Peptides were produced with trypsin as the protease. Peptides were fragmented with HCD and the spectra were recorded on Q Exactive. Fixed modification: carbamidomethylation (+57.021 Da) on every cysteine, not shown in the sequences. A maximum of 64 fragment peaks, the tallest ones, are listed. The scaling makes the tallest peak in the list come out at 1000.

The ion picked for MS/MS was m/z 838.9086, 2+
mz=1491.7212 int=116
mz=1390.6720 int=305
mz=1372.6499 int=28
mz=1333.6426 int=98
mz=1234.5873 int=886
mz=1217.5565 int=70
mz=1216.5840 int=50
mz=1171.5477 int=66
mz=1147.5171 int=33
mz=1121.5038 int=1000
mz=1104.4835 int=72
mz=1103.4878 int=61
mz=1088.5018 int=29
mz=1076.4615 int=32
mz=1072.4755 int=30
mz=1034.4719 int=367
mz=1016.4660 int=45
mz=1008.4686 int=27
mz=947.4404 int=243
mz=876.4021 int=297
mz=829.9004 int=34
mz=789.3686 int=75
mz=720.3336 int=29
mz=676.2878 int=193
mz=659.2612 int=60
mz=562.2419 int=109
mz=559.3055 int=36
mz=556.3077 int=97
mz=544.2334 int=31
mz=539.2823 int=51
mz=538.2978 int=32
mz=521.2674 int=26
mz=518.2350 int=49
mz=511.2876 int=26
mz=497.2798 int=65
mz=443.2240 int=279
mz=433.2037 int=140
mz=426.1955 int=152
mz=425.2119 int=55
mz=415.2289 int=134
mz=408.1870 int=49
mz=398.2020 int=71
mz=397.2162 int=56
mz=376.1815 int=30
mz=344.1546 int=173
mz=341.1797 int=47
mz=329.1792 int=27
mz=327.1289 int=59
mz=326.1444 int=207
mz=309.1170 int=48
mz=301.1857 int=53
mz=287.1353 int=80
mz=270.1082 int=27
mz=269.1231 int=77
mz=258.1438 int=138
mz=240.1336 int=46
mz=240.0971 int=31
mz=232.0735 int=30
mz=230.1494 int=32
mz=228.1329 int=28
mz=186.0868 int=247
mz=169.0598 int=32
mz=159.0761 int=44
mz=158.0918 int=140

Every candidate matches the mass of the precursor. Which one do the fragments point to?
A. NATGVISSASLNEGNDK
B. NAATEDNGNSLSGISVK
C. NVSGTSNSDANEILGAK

Answer: A, NATGVISSASLNEGNDK.

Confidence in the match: very strong, 99%
Fragment ions: {"376.18": "y3", "433.20": "y4", "562.24": "y5", "676.29": "y6", "789.37": "y7", "876.40": "y8", "947.44": "y9", "1034.47": "y10", "1121.50": "y11", "1234.59": "y12", "1390.67": "y14", "1491.72": "y15", "186.09": "b2", "287.14": "b3", "344.15": "b4", "443.22": "b5", "556.31": "b6", "544.23": "y5-H2O", "659.26": "y6-NH3", "1016.47": "y10-H2O", "1103.49": "y11-H2O", "1104.48": "y11-NH3", "1216.58": "y12-H2O", "1217.56": "y12-NH3", "169.06": "b2-NH3", "269.12": "b3-H2O", "270.11": "b3-NH3", "326.14": "b4-H2O", "327.13": "b4-NH3", "425.21": "b5-H2O", "426.20": "b5-NH3", "538.30": "b6-H2O", "539.28": "b6-NH3", "158.09": "a2", "415.23": "a5", "829.90": "prec-H2O^2", "159.08": "TG internal", "228.13": "LN internal", "240.13": "TGV-H2O internal", "258.14": "TGV internal", "329.18": "ATGV internal"}